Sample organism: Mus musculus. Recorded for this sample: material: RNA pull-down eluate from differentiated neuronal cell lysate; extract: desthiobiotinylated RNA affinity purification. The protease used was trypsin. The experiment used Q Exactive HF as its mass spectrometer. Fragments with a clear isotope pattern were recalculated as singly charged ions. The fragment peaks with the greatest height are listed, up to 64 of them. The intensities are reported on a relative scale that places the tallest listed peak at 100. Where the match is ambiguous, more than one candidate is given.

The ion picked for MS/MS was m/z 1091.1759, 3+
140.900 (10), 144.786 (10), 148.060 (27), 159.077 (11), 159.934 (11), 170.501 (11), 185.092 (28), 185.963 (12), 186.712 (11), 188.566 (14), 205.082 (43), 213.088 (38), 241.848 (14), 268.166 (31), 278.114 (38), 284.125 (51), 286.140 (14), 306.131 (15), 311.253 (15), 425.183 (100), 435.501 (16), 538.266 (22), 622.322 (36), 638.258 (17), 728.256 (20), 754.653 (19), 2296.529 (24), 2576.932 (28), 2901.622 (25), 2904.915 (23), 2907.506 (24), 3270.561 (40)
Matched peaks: 148.060 y1 +E, 205.082 y2 +G, 306.131 y3 +T, 278.114 b2 +YN, 425.183 b3 +F, 538.266 b4 +L, 268.166 internal-APV, 284.125 internal-PDA
Peptide: YNFLLQEDGDTTGATPDAPVAATATAATTTTGE, 60%